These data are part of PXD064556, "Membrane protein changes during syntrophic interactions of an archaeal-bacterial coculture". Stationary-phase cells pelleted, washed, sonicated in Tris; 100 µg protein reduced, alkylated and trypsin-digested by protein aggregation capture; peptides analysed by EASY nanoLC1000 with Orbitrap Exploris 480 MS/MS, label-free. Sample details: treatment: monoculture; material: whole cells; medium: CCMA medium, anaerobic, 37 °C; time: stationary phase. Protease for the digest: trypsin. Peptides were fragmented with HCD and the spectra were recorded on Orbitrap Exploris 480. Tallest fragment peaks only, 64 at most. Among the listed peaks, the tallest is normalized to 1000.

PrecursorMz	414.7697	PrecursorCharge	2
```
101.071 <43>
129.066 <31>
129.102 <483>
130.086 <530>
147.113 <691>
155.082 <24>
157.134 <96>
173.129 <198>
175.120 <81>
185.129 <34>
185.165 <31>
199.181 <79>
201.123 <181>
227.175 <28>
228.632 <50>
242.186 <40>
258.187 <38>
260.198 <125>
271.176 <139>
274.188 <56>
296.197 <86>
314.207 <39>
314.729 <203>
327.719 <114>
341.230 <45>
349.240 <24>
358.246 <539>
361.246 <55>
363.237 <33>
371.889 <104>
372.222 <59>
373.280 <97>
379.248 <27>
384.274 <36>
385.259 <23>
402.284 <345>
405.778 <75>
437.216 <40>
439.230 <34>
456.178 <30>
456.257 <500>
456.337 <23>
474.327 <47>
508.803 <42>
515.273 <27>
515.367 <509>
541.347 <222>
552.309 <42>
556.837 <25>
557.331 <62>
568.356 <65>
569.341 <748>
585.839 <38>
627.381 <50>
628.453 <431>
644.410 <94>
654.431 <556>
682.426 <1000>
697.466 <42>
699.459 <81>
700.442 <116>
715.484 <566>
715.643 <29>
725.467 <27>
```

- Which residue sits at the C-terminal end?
  Residue: lysine (K).

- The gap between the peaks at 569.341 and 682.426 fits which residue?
  The gap is 113.085, which matches leucine or isoleucine (L/I), residue mass 113.084.

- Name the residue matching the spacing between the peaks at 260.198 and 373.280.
  The step is 113.082; leucine or isoleucine (L/I) has residue mass 113.084 and matches it.

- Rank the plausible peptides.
  AIRDLLK (prob. 0.98)

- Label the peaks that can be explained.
  682.426 [b6], 569.341 [b5], 147.113 [y1], 654.431 [a6], 130.086 [y1-NH3], 456.257 [b4], 129.102 [y1-H2O], 541.347 [a5], 260.198 [y2], 373.280 [y3], 157.134 [a2], 644.410 [y5], 199.181 [int LL-CO], 228.632 [b4²⁺], 627.381 [y5-NH3], 341.230 [b3], 552.309 [b5-NH3], 242.186 [y2-H2O], 185.129 [b2], 439.230 [b4-NH3], 227.175 [int LL], 379.248 [y6²⁺]

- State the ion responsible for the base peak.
  m/z 682.426 is labelled b6, which refers to the first 6 residues (AIRDLL), charge 1+.

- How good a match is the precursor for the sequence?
  With a calculated m/z of 414.7687, the error comes to +2.4 ppm.

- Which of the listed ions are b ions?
  b2, b3, b4, b5 and b6.